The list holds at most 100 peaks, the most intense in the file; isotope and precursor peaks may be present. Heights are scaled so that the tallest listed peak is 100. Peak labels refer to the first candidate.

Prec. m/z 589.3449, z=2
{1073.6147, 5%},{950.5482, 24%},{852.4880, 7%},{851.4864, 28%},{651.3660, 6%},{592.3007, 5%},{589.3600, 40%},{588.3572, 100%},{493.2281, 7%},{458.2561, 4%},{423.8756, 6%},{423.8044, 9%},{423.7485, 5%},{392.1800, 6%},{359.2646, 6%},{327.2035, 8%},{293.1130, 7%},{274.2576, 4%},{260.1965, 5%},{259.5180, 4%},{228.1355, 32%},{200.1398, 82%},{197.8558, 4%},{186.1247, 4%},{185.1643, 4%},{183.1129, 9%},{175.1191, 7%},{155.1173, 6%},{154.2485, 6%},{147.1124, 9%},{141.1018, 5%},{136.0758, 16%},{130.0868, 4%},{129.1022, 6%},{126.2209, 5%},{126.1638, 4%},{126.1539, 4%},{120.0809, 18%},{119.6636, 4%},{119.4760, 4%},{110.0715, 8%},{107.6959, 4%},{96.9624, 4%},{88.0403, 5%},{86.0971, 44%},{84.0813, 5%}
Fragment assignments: y1 147.11, y2 260.20, y3 359.26, y5 651.37, y7 851.49, y8 950.55, b2 228.14, b3 327.20, y1-H2O 129.10, y1-NH3 130.09, a2 200.14, internal YE 293.11, internal YEV 392.18, internal SIYE 493.23, K-NH3 immonium 84.08, L/I immonium 86.10, Y immonium 136.08, y7 iso1 852.49
Putative peptide: NLVSIYEVLK
How sure: 0.99
Calculated mass: 1176.6754 Da
Intensity explained: 51%
Bond coverage: 6 of 9
Source protein: GH07340p (Dmel\CG7556, Q9VWL4)

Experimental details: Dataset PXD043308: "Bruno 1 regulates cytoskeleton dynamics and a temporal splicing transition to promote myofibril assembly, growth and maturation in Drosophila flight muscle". The sample material stems from Drosophila melanogaster. Sample conditions: material: flight muscle. The protein sample was treated with trypsin for digestion. Instrument: Q Exactive HF, HCD.